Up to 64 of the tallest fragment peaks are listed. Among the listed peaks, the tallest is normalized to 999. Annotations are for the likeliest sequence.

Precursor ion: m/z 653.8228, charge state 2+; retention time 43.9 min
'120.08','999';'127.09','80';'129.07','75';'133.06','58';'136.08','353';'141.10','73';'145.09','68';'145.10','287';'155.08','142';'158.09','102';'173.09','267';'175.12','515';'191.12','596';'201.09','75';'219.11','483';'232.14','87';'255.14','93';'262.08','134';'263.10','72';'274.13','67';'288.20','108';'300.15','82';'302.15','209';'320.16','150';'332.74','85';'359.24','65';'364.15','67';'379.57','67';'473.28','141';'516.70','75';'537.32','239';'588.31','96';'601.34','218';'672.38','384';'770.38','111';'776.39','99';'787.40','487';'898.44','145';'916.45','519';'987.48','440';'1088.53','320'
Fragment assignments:
ion	m/z
y1	175.12
y2	288.20
y3	359.24
y4	473.28
y5	601.34
y6	672.38
y7	787.40
y8	916.45
y9	987.48
y10	1088.53
b2	219.11
b3	320.16
y1-NH3	158.09
y7-NH3	770.38
y8-H2O	898.44
b3-H2O	302.15
a2	191.12
AT-CO internal	145.10
AT-H2O internal	155.08
AT internal	173.09
AE internal	201.09
Imm-F	120.08
Peptide: FATAEDAQNAIR - very strong, 99%
Error: -0.2 ppm | Explained intensity: 77% | Cleavages seen: 10 of 11 | Protein match: RRM domain-containing protein (PTSG_05647, F2UBT7) | Location: 214-225 | Stretches of unproven order: F1-A2

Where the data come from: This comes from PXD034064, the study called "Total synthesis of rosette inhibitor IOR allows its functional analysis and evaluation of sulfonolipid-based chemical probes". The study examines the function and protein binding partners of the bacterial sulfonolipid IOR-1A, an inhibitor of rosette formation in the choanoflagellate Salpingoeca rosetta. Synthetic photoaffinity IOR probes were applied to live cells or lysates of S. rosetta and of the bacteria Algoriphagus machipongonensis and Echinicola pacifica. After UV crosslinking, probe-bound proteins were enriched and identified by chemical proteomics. Photoaffinity probe (7.5 µM) labelling with UV crosslinking, then click chemistry to biotin-TAMRA. Streptavidin enrichment with on-bead trypsin/Lys-C digestion, or in-gel digestion. Nano-LC on a 50 cm C18 column, DDA on Q Exactive Plus/HF. Digested with trypsin.